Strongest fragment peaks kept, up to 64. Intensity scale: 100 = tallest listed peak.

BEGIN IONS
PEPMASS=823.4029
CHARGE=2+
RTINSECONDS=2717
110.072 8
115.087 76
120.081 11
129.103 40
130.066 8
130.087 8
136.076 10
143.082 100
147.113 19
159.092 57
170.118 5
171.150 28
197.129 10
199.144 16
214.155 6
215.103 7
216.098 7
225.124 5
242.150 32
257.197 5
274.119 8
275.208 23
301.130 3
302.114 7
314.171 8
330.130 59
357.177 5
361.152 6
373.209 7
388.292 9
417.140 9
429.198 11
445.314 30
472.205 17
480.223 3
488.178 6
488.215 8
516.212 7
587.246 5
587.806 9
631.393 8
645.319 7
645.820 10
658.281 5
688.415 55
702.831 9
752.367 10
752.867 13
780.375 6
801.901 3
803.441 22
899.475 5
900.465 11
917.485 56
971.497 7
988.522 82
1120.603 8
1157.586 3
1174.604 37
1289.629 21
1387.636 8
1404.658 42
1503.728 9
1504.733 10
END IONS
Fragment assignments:
* 115.087 = a1
* 129.103 = y1-H2O
* 130.087 = y1-NH3
* 143.082 = b1
* 147.113 = y1
* 159.092 = W immonium
* 214.155 = a2
* 215.103 = int VD
* 242.150 = b2
* 257.197 = y2-H2O
* 274.119 = int DW-CO
* 275.208 = y2
* 301.130 = int GWG
* 302.114 = int DW
* 330.130 = int VDD
* 357.177 = b3
* 388.292 = y3
* 417.140 = int DDW
* 445.314 = y4
* 472.205 = b4
* 488.178 = int DDWA
* 516.212 = int VDDW
* 587.806 = y10++
* 631.393 = y5
* 645.319 = y11++
* 645.820 = y11++ iso1
* 658.281 = b5
* 688.415 = y6
* 702.831 = y12++
* 752.367 = y13++
* 752.867 = y13++ iso1
* 803.441 = y7
* 899.475 = y8-H2O
* 900.465 = y8-NH3
* 917.485 = y8
* 971.497 = y9-NH3
* 988.522 = y9
* 1157.586 = y10-NH3
* 1174.604 = y10
* 1289.629 = y11
* 1387.636 = y12-NH3
* 1404.658 = y12
* 1503.728 = y13
* 1504.733 = y13 iso1
Peptide: [Carbamyl]-VVDDWANDGWGLKK
Confidence in the match: 0.85
Could also be: other (0.15)
PTMs: carbamylation on the N-terminus
Elemental formula: C74H108N20O23
Calculated monoisotopic mass: 1644.7896 Da
Precursor error: +1.0 ppm
Bonds covered: 13 of 13
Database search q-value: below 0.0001
Source protein: Calnexin (Canx, P35564)
Taxon: Mus musculus
Observed mass: 1644.791 Da
Residues the ladder does not order: none

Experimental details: Biological source: Mus musculus. Recorded for this sample: strain: NIH3T3; material: cell lysate; extract: biotinylated 20(S)-hydroxycholesterol probe pulldown. Protease for the digest: trypsin. MS2 fragmentation method: HCD.